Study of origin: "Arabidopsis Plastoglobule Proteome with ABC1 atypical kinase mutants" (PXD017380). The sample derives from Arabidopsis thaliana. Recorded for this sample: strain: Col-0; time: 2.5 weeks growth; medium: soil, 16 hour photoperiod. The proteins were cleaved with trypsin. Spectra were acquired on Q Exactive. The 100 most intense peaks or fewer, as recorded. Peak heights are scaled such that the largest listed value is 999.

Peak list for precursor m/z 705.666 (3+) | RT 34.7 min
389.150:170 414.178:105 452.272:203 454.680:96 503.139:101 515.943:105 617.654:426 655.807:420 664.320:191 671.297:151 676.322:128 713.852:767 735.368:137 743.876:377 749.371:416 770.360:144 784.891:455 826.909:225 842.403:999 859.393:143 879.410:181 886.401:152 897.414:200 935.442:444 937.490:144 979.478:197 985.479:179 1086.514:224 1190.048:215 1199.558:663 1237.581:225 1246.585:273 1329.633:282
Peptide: SASWDAAVQDM(ox)EDLKSFAK (confidence 90%)
Backbone bonds with an ion: 7 of 18; Observed mass: 2113.976 Da; Residues the ladder does not order: S1-S3, D10-K19
Ion assignments:
ion	m/z
SWD internal	389.150
b4-H2O	414.178
y11-NH3++	655.807
y11++	664.320
y12++	713.852
y13++	749.371
y14++	784.891
y15++	842.403
y16++	935.442
y10	1199.558